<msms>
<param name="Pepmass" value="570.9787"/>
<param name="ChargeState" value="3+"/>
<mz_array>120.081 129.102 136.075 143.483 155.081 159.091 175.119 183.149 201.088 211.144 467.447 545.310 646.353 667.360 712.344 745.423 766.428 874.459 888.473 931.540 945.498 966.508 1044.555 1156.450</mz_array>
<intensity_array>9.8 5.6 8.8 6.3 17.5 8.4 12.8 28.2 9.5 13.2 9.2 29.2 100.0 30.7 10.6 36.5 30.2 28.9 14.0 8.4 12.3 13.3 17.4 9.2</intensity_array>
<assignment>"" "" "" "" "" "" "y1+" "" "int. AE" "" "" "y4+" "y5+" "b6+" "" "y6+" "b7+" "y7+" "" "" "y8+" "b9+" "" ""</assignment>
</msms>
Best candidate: MAHTLLVAEVTEQLR
Est. probability: 99%
Formula: C74H127N21O23S | Error: +0.5 ppm | Intensity explained: 65% | Neutral mass: 1709.914 Da | Stretches of unproven order: M1-L6, E12-L14

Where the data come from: Species in the dataset: Spodoptera frugiperda and Trichoplusia ni. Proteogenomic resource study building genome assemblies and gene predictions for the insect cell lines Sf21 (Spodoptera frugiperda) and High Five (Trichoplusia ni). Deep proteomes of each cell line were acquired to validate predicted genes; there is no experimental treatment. The sample was digested using trypsin. These are deconvoluted peaks, so an ion of higher charge, the precursor included, can appear at its 1+ m/z.